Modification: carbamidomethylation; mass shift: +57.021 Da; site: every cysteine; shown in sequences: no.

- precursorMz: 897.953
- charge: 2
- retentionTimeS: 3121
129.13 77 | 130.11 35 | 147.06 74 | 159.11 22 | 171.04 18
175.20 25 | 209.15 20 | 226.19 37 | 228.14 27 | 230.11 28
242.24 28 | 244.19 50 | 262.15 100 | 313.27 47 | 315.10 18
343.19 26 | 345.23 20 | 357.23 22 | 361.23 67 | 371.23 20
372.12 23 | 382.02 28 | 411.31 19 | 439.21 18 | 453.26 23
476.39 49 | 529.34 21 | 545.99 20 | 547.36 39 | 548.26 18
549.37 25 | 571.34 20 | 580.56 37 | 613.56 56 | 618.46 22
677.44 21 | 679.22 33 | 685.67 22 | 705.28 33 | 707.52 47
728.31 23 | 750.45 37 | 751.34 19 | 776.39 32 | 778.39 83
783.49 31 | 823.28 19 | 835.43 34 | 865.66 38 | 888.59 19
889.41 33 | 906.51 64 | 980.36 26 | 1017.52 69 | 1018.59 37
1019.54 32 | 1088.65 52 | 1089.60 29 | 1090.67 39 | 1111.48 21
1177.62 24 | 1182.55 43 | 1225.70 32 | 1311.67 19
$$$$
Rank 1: GGDLGGLHAGALASAADVDK
P(correct): 99%
Other candidates: -
Chemical formula: C75H123N23O28 | Calculated monoisotopic mass: 1793.8908 Da | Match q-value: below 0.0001 | Taxon: Mycolicibacterium smegmatis | Order not fixed by the main ion series: G1-D3, G5-L7
Peak assignments: 129.13: y1-H2O+, 147.06: y1+, 230.11: b3+, 262.15: y2+, 315.10: a4+, 343.19: b4+, 361.23: y3+, 372.12: a5+, 382.02: b5-H2O+, 439.21: b6-H2O+, 476.39: y4+, 529.34: y5-H2O+, 545.99: b13++, 547.36: y5+, 548.26: y5+ 13C, 613.56: y13++, 618.46: y6+, 705.28: y7+, 707.52: b8+, 776.39: y8+, 778.39: b9+, 783.49: y17++, 835.43: b10+, 906.51: b11+, 1017.52: y11+, 1018.59: y11+ 13C, 1088.65: y12+, 1089.60: y12+ 13C, 1090.67: b13+, 1177.62: b14+, 1225.70: y13+

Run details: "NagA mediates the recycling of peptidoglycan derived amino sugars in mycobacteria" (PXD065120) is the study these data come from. Sample source (organism): Mycolicibacterium smegmatis. The sample: material: whole cells; medium: Middlebrook 7H9; time: mid-exponential phase (OD600 0.8); genotype: wild type. Proteins were proteolysed with trypsin. Data acquired on Orbitrap Fusion. Fragments were measured at unit resolution, so match them within 0.5 m/z.